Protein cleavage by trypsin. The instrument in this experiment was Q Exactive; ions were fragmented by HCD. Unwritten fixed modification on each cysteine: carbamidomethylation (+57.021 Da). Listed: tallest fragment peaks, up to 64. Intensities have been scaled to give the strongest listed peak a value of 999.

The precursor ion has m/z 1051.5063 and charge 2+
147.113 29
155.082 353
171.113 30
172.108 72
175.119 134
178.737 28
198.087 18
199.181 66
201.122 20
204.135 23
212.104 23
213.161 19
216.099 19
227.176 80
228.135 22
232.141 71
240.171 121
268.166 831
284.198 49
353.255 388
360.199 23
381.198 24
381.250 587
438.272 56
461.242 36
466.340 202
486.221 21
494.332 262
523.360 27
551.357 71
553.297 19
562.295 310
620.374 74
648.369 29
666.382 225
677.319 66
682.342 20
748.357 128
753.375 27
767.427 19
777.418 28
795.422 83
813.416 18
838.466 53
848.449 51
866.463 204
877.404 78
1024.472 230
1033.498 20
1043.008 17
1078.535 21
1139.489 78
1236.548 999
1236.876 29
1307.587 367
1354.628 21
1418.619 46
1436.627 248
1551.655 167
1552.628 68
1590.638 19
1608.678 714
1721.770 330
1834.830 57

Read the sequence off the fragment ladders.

Neutral precursor mass: 2100.998 Da, from m/z 1051.5063 at charge 2+.

Here is the y series, read from the C-terminus and starting from water plus a proton (19.018):
y1 175.119: +156.101 = R
y2 232.141: +57.022 = G
y3 360.199: +128.058 = Q
y4 461.242: +101.043 = T
y5 562.295: +101.053 = T
y6 677.319: +115.024 = D
y7 748.357: +71.038 = A
y8 877.404: +129.047 = E
y9 1024.472: +147.068 = F
y10 1139.489: +115.017 = D
y11 1236.548: +97.059 = P
y12 1307.587: +71.039 = A
y13 1436.627: +129.040 = E
y14 1551.655: +115.028 = D
y15 1608.678: +57.023 = G
y16 1721.770: +113.092 = L/I
End of the y ladder to MH+: 380.24 = a gap, not read here

b series, reading in from the N-terminus, initial value a proton (1.007):
b2 155.082: +154.075 = a gap that may be G + P (this step gives no order)
b3 268.166: +113.084 = L/I
b4 381.250: +113.084 = L/I
b5 494.332: +113.082 = L/I
b6 551.357: +57.025 = G
b7 666.382: +115.025 = D
b8 795.422: +129.040 = E
b9 866.463: +71.041 = A
b11 1078.535: +212.072 = a gap that may be D + P (this step gives no order)

Partial sequence: [gap 154.075]LLLGDEAPDFEADTTQGR. I and L are not distinguished.

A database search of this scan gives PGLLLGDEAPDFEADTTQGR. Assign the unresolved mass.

154.075: PG, 154.074 by calculation
Its calculated mass is 2100.996 Da, and the precursor gives 2100.998.

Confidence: 0.99
Annotated peaks: 155.082 -> b2 | 171.113 -> int(GL) | 175.119 -> y1 | 199.181 -> int(LL-CO) | 227.176 -> int(LL) | 232.141 -> y2 | 240.171 -> a3 | 268.166 -> b3 | 284.198 -> int(GLL) | 353.255 -> a4 | 360.199 -> y3 | 381.250 -> b4 | 461.242 -> y4 | 466.340 -> a5 | 494.332 -> b5 | 523.360 -> a6 | 551.357 -> b6 | 562.295 -> y5 | 648.369 -> b7-H2O | 666.382 -> b7 | 677.319 -> y6 | 748.357 -> y7 | 767.427 -> a8 | 777.418 -> b8-H2O | 795.422 -> b8 | 838.466 -> a9 | 848.449 -> b9-H2O | 866.463 -> b9 | 877.404 -> y8 | 1024.472 -> y9 | 1078.535 -> b11 | 1139.489 -> y10 | 1236.548 -> y11 | 1307.587 -> y12 | 1418.619 -> y13-H2O | 1436.627 -> y13 | 1551.655 -> y14 | 1608.678 -> y15 | 1721.770 -> y16 | 1834.830 -> y17